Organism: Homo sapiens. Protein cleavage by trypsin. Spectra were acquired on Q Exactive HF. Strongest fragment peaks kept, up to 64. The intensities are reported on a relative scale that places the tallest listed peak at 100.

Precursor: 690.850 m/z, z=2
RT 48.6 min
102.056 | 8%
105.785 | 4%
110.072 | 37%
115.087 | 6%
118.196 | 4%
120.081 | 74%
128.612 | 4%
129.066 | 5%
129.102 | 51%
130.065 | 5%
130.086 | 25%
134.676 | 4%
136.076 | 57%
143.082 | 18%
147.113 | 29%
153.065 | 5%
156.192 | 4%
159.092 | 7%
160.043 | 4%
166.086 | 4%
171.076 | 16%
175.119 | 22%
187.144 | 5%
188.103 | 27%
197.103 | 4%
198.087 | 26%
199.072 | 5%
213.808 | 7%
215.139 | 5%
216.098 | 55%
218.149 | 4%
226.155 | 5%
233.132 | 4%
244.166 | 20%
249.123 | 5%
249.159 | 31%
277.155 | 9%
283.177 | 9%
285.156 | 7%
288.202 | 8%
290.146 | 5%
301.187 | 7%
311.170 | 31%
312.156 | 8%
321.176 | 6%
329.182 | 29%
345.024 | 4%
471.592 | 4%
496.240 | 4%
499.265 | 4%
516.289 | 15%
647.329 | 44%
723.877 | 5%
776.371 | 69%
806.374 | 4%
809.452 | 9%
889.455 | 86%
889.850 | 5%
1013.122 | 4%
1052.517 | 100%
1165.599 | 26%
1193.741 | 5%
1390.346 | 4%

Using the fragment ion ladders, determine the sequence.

The 2+ precursor at m/z 690.850 corresponds to a neutral mass of 1379.685 Da.

Stepping through the y ions from the C-terminus, beginning from water plus a proton (19.018):
y1 175.119: +156.101 = R
y2 288.202: +113.083 = L/I
y4 516.289: +228.087 = a mass that would fit M + P, or N + N
y5 647.329: +131.040 = M
y6 776.371: +129.042 = a gap consistent with E
y7 889.455: +113.084 = L/I
y8 1052.517: +163.062 = Y
y9 1165.599: +113.082 = L/I
What remains between the final y ion and the whole peptide (MH+)? 215.09 = a mass that would fit N + T, or Q + S

For the b series, read from the N-terminus and start from a proton (1.007):
b2 216.098: +215.091 = a mass that would fit N + T, or Q + S
b3 329.182: +113.084 = L/I

Result: <215.091>LYL<129.042>M<228.087>LR, incomplete where a mass is shown. Any L could be I.

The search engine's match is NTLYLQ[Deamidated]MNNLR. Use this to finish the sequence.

215.091: NT, 215.091 by calculation
129.042: Q[Deamidated], 129.043 by calculation
228.087: NN, 228.086 by calculation
Peptide mass: 1379.687 Da (calculated).

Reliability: very high
Matched peaks: 136.076 (Imm-Y), 175.119 (y1), 187.144 (internal-TL-CO), 188.103 (a2), 198.087 (b2-H2O), 199.072 (b2-NH3), 215.139 (internal-TL), 216.098 (b2), 249.159 (internal-LY-CO), 277.155 (internal-LY), 288.202 (y2), 301.187 (a3), 311.170 (b3-H2O), 312.156 (b3-NH3), 329.182 (b3), 499.265 (y4-NH3), 516.289 (y4), 647.329 (y5), 776.371 (y6), 889.455 (y7), 1052.517 (y8), 1165.599 (y9)